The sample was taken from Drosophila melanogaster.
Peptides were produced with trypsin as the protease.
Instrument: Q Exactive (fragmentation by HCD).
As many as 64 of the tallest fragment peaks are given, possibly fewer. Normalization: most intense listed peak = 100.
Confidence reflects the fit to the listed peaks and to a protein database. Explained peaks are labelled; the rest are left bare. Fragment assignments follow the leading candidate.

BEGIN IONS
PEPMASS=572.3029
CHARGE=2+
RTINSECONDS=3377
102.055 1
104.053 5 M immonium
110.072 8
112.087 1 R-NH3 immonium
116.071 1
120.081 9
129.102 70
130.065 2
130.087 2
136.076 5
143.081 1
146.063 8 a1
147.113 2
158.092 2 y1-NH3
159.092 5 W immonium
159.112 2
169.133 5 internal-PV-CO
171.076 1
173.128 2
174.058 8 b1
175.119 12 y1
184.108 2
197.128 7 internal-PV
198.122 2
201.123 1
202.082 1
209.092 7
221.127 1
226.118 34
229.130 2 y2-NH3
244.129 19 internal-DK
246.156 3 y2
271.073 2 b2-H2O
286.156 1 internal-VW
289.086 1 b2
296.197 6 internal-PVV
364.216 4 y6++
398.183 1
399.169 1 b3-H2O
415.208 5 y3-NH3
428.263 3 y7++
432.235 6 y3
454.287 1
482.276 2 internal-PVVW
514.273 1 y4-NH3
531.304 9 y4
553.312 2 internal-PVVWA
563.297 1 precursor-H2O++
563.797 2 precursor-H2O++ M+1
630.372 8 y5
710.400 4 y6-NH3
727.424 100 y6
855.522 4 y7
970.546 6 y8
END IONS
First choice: (ac)-MDKPVVWAR
Confidence: high
Theoretical neutral mass: 1142.5907 Da; Mass error: +0.5 ppm; Explained intensity: 61%; Bonds covered: 8 of 8; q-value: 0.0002; From protein: Small ribosomal subunit protein eS28 (RpS28b, Q9W334); Organism: Drosophila melanogaster; Residues the ladder does not order: none